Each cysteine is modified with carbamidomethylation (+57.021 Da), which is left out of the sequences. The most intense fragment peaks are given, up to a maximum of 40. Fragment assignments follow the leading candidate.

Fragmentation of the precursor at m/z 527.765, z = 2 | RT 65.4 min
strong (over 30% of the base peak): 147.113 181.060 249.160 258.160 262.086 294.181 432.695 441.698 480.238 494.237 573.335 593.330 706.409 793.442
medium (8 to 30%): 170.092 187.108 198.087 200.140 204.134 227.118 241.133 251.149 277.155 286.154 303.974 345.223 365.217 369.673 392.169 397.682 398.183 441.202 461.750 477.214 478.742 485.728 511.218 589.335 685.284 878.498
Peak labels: y(1) +K = 147.113 | y(2) +F = 294.181 | y(3) +A = 365.217 | y(4) +D = 480.238 | y(5) +I = 593.330 | y(6) +I = 706.409 | y(7) +S = 793.442 | b(2) +NM[+15.9949] = 262.086 | y(2)-NH3 = 277.155 | b(2)-CH4SO = 198.087
ID: NM[+15.9949]SIIDAFK [very strong]
Modified residues: oxidation on M2
Calculated mass: 1053.5165 Da
Bonds covered: 7 of 8
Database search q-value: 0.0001
Neutral mass: 1053.515 Da
Order not shown by the fragments: N1-M2

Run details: Sample source (organism): Bos taurus. Sample details: material: testes parenchyma. Proteolysis: trypsin. The measurements used Q Exactive as the mass spectrometer and HCD for fragmentation.